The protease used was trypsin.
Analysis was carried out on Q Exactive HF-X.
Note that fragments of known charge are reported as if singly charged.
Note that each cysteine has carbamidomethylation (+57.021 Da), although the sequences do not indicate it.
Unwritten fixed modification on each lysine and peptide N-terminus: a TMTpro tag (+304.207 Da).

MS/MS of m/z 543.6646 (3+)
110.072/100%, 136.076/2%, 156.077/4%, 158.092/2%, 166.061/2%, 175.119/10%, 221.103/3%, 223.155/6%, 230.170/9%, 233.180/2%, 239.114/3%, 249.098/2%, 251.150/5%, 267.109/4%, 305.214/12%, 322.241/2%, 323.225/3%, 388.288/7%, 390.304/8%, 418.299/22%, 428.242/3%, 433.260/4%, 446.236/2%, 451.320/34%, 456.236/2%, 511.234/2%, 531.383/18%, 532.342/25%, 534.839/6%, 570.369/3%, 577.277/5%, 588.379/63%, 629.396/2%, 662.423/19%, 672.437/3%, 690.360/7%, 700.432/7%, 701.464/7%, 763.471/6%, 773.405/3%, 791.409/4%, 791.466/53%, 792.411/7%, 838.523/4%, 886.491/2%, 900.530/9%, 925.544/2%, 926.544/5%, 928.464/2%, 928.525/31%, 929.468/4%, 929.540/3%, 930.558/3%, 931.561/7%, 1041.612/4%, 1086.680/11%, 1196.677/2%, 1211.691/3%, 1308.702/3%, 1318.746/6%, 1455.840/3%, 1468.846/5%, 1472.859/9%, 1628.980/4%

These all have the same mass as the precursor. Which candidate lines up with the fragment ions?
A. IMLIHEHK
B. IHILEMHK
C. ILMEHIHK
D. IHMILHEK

Answer: C

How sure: very high, 99%
Peak labels:
  110.072 imm H
  223.155 internal HI-CO
  239.114 internal EH-CO
  249.098 internal EH-H2O
  251.150 internal HI
  267.109 internal EH
  305.214 whole tag
  390.304 a(1)
  418.299 b(1)
  451.320 y(1)
  511.234 internal LMEH
  531.383 b(2)
  570.369 y(2)-H2O
  588.379 y(2)
  662.423 b(3)
  701.464 y(3)
  763.471 a(4)
  791.466 b(4)
  838.523 y(4)
  900.530 a(5)
  928.525 b(5)
  1041.612 b(6)
  1211.691 y(7)
  1628.980 prec